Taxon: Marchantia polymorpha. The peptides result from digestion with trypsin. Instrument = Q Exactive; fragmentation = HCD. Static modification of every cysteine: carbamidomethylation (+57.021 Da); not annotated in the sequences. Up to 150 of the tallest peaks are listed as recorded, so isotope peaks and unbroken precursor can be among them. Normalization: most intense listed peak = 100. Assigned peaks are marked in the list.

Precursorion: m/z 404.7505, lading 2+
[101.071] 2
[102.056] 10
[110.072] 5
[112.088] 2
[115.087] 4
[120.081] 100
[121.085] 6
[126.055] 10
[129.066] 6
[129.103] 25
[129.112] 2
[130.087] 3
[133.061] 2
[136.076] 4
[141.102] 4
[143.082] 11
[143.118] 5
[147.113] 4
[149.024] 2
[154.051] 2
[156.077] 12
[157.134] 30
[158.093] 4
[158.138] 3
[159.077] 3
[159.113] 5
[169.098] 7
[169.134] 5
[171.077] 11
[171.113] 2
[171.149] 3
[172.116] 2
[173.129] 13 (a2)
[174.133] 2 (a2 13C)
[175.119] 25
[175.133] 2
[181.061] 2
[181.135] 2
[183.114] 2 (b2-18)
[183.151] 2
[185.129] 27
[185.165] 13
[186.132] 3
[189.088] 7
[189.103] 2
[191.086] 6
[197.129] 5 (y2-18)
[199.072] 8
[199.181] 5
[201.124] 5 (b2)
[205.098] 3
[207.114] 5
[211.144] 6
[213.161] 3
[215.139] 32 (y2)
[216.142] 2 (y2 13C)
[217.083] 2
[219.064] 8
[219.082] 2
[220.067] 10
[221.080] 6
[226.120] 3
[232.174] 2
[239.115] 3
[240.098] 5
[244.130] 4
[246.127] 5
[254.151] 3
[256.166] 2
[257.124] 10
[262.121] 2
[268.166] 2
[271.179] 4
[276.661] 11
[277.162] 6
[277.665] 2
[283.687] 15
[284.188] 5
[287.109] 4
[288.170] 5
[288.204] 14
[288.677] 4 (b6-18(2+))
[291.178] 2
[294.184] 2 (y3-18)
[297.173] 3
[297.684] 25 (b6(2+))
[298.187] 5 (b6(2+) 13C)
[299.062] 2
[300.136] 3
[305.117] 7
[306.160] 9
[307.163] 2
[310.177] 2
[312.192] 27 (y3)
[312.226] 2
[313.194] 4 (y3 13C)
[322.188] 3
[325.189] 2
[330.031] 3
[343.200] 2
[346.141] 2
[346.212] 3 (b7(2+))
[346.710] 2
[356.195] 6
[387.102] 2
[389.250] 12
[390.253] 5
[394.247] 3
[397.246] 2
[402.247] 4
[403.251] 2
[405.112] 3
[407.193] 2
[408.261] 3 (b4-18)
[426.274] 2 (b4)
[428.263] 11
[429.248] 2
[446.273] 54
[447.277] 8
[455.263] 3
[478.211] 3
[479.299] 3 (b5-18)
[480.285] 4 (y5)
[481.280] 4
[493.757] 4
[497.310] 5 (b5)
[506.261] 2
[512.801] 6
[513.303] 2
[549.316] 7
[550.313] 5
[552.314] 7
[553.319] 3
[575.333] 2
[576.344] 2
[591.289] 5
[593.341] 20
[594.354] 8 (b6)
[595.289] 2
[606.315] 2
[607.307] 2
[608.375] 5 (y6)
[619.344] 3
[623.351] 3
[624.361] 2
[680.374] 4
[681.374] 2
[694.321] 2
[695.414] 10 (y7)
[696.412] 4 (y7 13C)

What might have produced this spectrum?
LSKPAPPV (0.99)

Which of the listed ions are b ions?
b2, b4, b5, b6 and b7.

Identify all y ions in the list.
y2, y3, y5, y6 and y7.

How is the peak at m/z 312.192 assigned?
For m/z 312.192, the assignment is y3: the last 3 residues (PPV), charge 1+.

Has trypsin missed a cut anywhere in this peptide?
None were missed.